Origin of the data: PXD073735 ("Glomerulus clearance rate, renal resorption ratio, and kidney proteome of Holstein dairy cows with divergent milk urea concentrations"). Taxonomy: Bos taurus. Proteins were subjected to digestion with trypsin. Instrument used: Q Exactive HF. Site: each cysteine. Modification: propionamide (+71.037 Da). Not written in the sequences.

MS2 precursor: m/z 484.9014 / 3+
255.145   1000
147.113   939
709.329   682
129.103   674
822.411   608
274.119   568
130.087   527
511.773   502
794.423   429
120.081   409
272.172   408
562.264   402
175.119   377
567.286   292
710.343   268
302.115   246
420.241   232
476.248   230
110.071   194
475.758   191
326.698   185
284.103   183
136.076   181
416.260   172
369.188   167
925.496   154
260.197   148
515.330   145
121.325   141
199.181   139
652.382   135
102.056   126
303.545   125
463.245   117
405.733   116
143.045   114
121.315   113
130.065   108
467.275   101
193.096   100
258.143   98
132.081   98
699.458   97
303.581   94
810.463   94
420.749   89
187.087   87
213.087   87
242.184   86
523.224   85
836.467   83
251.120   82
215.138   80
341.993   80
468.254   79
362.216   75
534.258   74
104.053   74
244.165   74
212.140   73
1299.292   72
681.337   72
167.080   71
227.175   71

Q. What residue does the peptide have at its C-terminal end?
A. The residue is arginine (R).

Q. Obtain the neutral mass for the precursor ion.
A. Using (m/z − 1.00728) × 3, the mass is 1451.682 Da.

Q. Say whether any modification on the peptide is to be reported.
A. No.

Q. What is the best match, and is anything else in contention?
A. DWEPDSAHVQLR [99%]

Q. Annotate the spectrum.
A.
mz,ion
274.119,a2
511.773,y9++
175.119,y1
567.286,y10-H2O++
302.115,b2
110.071,Imm-H
326.698,y5++
284.103,b2-H2O
416.260,y3
925.496,y8
515.330,y4
652.382,y5
102.056,Imm-E
463.245,y8++
405.733,y7++
810.463,y7
362.216,y6++